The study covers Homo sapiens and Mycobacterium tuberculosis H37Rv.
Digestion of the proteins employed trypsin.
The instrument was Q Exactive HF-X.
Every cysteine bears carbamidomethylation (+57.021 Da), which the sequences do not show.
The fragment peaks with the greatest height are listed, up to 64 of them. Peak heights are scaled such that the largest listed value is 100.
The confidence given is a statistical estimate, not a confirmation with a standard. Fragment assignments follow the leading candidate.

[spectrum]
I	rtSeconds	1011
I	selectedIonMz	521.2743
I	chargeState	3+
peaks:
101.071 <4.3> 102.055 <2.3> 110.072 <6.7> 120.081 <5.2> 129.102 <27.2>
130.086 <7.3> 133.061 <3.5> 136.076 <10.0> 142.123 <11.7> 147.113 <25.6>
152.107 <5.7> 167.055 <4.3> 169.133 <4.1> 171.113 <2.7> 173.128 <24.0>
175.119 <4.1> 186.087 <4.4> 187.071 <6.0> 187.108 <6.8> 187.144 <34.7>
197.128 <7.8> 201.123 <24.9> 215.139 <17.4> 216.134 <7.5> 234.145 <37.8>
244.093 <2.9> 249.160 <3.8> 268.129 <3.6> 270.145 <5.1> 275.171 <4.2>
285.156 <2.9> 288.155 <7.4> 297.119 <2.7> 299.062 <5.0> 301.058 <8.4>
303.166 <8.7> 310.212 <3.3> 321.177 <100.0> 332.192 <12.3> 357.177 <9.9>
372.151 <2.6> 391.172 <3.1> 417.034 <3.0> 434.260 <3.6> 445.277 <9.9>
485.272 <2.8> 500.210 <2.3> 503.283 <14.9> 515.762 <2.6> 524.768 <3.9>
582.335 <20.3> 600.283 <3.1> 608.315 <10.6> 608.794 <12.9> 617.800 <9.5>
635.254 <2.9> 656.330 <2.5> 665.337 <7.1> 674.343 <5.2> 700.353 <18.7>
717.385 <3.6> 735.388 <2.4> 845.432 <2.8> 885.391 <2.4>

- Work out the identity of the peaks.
  147.11: y1
275.17: y3
332.19: y4
445.28: y5
582.34: y6
735.39: y7
524.77: y10^2+
617.80: y12^2+
674.34: y13^2+
215.14: b2
129.10: y1-H2O
130.09: y1-NH3
201.12: y2-NH3
608.79: y12-H2O^2+
665.34: y13-H2O^2+
197.13: b2-H2O
310.21: b3-H2O
187.14: a2
186.09: int GGA
244.09: int GEG
357.18: int IGEG
372.15: int GEGQ
101.07: imm Q
102.06: imm E
110.07: imm H

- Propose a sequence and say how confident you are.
  LTIGEGQQH(ox)HLGGAK
Probability correct: 85%
Lower-ranked matches: none of these, probability 15%

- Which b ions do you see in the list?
  b2.